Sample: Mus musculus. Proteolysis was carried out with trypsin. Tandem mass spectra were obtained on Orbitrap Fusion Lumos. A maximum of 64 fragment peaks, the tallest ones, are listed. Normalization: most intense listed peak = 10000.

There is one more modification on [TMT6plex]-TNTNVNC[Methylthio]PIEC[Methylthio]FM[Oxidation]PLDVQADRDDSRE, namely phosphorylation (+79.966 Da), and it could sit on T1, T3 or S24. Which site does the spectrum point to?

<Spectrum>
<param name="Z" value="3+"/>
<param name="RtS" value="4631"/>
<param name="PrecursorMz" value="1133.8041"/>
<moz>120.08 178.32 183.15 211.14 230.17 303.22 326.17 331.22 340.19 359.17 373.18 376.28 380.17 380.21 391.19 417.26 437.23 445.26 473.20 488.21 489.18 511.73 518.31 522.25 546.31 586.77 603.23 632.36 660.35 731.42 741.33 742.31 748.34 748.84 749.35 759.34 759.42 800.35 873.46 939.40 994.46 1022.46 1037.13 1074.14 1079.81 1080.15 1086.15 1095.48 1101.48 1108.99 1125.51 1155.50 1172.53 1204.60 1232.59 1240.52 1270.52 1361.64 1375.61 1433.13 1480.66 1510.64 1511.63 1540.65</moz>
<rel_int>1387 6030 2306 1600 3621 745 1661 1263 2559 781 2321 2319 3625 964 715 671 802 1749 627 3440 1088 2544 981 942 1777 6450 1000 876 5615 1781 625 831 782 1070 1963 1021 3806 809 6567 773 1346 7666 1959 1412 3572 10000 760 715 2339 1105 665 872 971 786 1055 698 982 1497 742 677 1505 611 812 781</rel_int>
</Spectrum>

The site is S24, and the peptide is written [TMT6plex]-TNTNVNC[Methylthio]PIEC[Methylthio]FM[Oxidation]PLDVQADRDDS[Phospho]RE. The fragment evidence, b4 at 660.35, b6 at 873.46 and b7 at 1022.46, agrees with S24 but not with T3. What is seen for b4 at 660.35, b6 at 873.46 and b7 at 1022.46 fits S24 and does not fit T1.

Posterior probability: 0.99
Ion assignments: 1022.46 b7 | 873.46 b6 | 586.77 y10-H3PO4^2 | 660.35 b4 | 759.42 b5 | 380.17 y6-H3PO4^2 | 230.17 cleaved tag | 488.21 y4-H3PO4 | 340.19 int PIE | 373.18 y3-H3PO4 | 183.15 int PI-CO | 749.35 y13-H3PO4^2 | 731.42 a5 | 546.31 b3 | 445.26 b2 | 326.17 int PLD | 211.14 int PI | 1361.64 b10 | 120.08 imm(F) | 994.46 a7 | 331.22 b1 | 489.18 int C[Methylthio]PIE | 1232.59 b9 | 759.34 y6-H3PO4 | 603.23 y5-H3PO4 | 518.31 a3 | 1172.53 y10-H3PO4 | 632.36 a4 | 1511.63 b11 13C | 1204.60 a9 | 303.22 a1 | 417.26 a2 | 473.20 y8-H3PO4^2 | 1510.64 b11